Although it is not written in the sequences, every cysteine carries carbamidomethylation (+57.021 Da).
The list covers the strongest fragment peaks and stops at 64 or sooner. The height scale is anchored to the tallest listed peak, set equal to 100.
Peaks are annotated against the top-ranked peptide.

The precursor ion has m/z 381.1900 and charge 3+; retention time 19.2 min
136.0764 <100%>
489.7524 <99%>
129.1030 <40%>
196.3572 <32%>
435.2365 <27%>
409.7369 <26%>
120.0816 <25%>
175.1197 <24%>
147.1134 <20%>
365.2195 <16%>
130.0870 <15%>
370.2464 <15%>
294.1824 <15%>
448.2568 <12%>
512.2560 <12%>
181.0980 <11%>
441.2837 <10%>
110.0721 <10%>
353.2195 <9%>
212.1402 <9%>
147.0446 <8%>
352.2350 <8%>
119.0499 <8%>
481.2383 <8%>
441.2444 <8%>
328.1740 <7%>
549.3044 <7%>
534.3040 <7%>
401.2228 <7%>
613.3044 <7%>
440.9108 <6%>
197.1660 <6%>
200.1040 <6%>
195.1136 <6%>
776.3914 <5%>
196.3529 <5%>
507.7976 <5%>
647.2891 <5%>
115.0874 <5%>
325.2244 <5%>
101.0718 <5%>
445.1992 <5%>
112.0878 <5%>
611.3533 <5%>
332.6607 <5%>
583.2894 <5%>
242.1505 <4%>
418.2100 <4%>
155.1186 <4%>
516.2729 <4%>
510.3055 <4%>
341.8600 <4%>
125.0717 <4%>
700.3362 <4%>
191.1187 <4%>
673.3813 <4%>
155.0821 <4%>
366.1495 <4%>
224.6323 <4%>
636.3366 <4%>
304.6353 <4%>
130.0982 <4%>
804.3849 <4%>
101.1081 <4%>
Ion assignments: imm(Q) 101.0718 | imm(R-NH3) 112.0878 | imm(Y) 136.0764 | y1 175.1197 | b4(2+) 304.6353 | y6-NH3(2+) 401.2228 | y6(2+) 409.7369 | y3-NH3 418.2100 | y3 435.2365 | int CQR 445.1992 | y7-NH3(2+) 481.2383 | y7(2+) 489.7524 | y4 534.3040 | y5-NH3 673.3813 | a6 776.3914 | b6 804.3849
ID: YCQRVPYR
Estimated confidence: highly likely, 90%
Also possible: none close
Modified residues: only the fixed ones; Formula: C50H76N16O13S; Monoisotopic mass: 1140.5498 Da; Precursor mass error: -1.5 ppm; Cleavages seen: 6 of 7; Protein match: Delta(14)-sterol reductase LBR (LBR, Q14739); Location: 602-609; Species: Homo sapiens

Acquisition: The biological source of the sample is Homo sapiens. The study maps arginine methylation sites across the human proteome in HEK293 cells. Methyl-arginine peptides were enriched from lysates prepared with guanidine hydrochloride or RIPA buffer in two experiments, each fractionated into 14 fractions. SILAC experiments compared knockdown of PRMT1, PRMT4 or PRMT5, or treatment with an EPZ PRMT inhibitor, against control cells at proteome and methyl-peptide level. Conditions of this sample: strain: HEK293; material: cells; fraction: 13. Digestion: trypsin. Fragmentation mode: HCD.